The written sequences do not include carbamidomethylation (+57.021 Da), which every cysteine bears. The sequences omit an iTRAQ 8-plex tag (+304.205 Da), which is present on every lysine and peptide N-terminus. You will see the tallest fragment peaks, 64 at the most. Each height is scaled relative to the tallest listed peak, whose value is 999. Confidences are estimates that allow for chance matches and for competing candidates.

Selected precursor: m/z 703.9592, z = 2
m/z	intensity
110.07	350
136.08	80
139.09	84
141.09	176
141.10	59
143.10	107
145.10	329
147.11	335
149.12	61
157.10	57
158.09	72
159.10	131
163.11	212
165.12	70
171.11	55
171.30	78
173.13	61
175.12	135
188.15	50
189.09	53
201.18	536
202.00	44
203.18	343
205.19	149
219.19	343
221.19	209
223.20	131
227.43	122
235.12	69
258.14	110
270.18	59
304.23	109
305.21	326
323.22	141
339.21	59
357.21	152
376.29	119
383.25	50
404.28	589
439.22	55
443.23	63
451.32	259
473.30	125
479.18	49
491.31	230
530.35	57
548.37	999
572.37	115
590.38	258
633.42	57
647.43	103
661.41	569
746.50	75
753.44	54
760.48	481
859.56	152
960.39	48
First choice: VSVAVVPK [99%]
Chemical formula: C51[13C]14H115N15[15N]2O16
Calculated mass: 1405.9118 Da
Share of listed intensity explained: 45%
Backbone bonds with an ion: 7 of 7
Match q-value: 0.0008
Precursor neutral mass: 1405.904 Da
Residues whose order the peaks leave open: none
Fragment ions:
258.14: internal SVA
270.18: internal VAV
357.21: internal SVAV
376.29: a1
404.28: b1
451.32: y1
473.30: b2-H2O
491.31: b2
548.37: y2
572.37: b3-H2O
590.38: b3
633.42: a4
647.43: y3
661.41: b4
746.50: y4
760.48: b5
859.56: b6

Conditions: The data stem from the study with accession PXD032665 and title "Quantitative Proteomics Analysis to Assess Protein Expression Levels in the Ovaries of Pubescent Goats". Origin (species): Capra hircus. Sample conditions: strain: Anhui white goat; material: ovary; itraq mix: prepubertal and pubertal ovaries. Proteins were proteolysed with trypsin. Instrument of acquisition: Q Exactive HF.